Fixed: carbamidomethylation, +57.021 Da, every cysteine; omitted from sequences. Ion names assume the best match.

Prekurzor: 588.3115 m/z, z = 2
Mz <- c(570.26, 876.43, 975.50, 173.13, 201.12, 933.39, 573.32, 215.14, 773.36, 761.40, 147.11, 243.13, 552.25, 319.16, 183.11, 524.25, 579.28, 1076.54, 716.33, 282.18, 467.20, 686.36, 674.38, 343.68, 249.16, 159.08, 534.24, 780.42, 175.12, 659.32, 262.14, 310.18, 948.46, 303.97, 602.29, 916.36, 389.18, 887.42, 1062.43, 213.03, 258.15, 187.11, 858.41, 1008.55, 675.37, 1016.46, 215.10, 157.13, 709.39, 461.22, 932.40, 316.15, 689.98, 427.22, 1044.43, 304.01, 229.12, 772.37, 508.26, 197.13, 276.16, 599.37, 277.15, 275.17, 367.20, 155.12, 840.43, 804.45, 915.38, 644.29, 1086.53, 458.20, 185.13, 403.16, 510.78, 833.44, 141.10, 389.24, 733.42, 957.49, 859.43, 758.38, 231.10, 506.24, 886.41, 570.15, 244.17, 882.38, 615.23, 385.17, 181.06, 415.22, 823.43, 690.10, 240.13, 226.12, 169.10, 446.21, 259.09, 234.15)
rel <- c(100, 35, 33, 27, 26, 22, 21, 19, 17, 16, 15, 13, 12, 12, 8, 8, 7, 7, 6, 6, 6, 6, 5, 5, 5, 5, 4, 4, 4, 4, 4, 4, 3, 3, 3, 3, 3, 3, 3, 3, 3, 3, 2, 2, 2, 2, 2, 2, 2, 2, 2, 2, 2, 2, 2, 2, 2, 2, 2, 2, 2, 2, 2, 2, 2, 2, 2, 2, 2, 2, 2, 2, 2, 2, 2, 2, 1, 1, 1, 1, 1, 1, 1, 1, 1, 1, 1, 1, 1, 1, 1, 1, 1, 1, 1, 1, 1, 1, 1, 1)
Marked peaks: y8 at 876.43 | y9 at 975.50 | a2 at 173.13 | b2 at 201.12 | y5 at 573.32 | y7 at 761.40 | y1 at 147.11 | b2-H2O at 183.11 | y10 at 1076.54 | b3-H2O at 282.18 | y6 at 674.38 | y2-H2O at 258.15 | internal TVD at 316.15 | internal PSLE at 427.22 | y2 at 276.16 | y3 at 389.24 | y9-H2O at 957.49 | b4 at 415.22
Suggested sequence: VTVDSTPSLEK, probability 0.99
Mods: none
Formula: C50H86N12O20
Error: +0.3 ppm
Bonds covered: 9 of 10
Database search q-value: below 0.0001
Source protein: Microtubule associated protein 7 (MAP7, A0AAF6DLK6)
Position in protein: 689-699
Observed mass: 1174.608 Da

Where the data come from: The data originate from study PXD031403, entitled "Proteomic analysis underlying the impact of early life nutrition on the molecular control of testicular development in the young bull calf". The sample was obtained from Bos taurus. The sample: material: testes parenchyma. Digestion enzyme: trypsin. Data were collected with HCD fragmentation on Q Exactive.